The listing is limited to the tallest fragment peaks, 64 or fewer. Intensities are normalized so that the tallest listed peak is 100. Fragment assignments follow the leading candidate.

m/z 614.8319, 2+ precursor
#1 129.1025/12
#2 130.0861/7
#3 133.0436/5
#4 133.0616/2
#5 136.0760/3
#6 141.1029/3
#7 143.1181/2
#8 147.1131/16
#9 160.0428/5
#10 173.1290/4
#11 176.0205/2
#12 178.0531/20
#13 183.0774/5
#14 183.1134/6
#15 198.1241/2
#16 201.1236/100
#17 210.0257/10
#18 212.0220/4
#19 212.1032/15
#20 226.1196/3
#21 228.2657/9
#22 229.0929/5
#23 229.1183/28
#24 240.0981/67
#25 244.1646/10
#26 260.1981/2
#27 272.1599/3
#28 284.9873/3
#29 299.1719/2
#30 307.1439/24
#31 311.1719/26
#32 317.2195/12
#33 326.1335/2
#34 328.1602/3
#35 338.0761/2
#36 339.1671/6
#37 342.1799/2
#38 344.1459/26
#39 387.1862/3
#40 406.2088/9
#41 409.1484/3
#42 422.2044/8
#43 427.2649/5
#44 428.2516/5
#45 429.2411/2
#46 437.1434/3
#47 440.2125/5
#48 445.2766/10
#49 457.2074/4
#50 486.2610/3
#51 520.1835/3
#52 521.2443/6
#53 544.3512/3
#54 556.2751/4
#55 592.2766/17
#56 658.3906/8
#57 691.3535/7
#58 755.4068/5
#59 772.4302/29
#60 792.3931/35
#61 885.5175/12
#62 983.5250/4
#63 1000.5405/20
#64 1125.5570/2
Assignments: 129.1025 [y1-H2O], 130.0861 [y1-NH3], 147.1131 [y1], 201.1236 [a2], 229.0929 [internal-NN], 229.1183 [b2], 260.1981 [y2], 299.1719 [internal-QGL], 317.2195 [y3], 326.1335 [b3-H2O], 328.1602 [internal-NNV], 342.1799 [internal-INN], 344.1459 [b3], 427.2649 [y4-H2O], 428.2516 [y4-NH3], 445.2766 [y4], 457.2074 [internal-DINN], 544.3512 [y5], 658.3906 [y6], 755.4068 [y7-NH3], 772.4302 [y7], 885.5175 [y8], 983.5250 [y9-NH3], 1000.5405 [y9]
Possible identities:
  DLDINNVQGLK - 99%
Theoretical neutral mass: 1227.6459 Da
Error: +2.7 ppm
Bonds covered: 9 of 10
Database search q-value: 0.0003
Precursor neutral mass: 1227.649 Da
Residues whose order the peaks leave open: D1-L2

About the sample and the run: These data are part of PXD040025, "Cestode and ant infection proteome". The sample was obtained from Temnothorax nylanderi. The study asks how the cestode Anomotaenia brevis changes its ant intermediate host Temnothorax nylanderi, which lives longer and changes behaviour and colour when infected. Haemolymph proteomes of infected ants and uninfected ants were compared to find parasite-secreted proteins and shifts in host proteins. Proteolysis: trypsin. Acquisition: HCD on Q Exactive HF.